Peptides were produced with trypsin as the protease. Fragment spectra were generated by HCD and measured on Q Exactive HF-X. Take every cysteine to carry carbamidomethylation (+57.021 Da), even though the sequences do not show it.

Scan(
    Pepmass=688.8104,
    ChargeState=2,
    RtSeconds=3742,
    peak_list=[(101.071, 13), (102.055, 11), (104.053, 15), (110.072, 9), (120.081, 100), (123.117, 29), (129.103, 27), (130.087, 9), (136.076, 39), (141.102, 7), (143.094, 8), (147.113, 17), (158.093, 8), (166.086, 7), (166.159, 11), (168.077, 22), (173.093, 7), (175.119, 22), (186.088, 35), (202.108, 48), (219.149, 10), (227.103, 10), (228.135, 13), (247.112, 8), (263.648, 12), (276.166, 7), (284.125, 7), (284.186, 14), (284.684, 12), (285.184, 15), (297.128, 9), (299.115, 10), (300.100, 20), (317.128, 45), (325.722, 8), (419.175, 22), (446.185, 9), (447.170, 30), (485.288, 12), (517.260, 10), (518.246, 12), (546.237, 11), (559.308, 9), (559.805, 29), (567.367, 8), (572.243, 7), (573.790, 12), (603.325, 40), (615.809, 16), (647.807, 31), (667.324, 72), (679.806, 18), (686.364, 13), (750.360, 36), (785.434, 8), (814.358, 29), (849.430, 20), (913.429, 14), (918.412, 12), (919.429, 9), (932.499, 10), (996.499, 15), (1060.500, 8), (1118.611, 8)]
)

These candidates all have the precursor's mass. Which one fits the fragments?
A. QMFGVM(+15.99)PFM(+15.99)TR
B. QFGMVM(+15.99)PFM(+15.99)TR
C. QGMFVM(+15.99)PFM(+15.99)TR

QGMFVM(+15.99)PFM(+15.99)TR, candidate C.

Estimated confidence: 99%
Fragment matches: {"101.071": "a1", "104.053": "imm. M", "120.081": "imm. F", "158.093": "a2", "168.077": "b2-H2O", "175.119": "y1", "186.088": "b2", "247.112": "int. VM(+15.99)", "276.166": "y2", "299.115": "b3-H2O", "300.100": "b3-NH3", "317.128": "b3", "446.185": "b4-H2O", "447.170": "b4-NH3", "546.237": "b5-NH3", "603.325": "y5-CH4SO", "667.324": "y5", "679.806": "precursor-H2O^2+", "750.360": "y6-CH4SO", "814.358": "y6", "849.430": "y7-CH4SO", "913.429": "y7", "996.499": "y8-CH4SO", "1060.500": "y8"}